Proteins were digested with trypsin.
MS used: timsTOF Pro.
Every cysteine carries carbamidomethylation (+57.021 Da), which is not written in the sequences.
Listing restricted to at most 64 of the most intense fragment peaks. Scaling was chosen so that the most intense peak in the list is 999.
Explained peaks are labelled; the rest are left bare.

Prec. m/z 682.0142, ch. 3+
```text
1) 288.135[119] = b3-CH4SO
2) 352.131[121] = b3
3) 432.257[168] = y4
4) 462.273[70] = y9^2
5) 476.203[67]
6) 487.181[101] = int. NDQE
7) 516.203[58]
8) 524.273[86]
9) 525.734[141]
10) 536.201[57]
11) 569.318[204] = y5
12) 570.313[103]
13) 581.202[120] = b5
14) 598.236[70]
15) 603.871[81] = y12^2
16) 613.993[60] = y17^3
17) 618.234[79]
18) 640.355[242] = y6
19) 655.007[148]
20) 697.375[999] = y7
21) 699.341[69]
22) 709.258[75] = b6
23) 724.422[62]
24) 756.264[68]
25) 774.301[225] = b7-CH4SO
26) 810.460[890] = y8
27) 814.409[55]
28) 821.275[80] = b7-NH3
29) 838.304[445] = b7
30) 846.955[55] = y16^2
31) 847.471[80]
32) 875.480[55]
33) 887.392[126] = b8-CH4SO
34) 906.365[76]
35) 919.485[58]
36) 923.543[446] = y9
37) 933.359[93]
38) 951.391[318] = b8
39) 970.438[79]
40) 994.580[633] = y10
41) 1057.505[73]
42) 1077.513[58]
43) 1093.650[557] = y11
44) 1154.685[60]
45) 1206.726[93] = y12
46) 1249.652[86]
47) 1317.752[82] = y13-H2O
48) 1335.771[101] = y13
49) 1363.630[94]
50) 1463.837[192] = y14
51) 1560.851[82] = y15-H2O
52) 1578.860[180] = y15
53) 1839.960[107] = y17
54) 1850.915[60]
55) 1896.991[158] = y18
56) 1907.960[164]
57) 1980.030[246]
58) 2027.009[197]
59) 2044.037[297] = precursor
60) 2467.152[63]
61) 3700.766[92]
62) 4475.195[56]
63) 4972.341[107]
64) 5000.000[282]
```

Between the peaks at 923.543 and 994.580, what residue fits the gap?
The interval measures 71.037 and matches alanine (A), residue mass 71.037.

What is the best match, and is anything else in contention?
M[+15.9949]GFNDQEIVALIGAHSLGR
Estimated confidence: 99%
Runners-up: n/a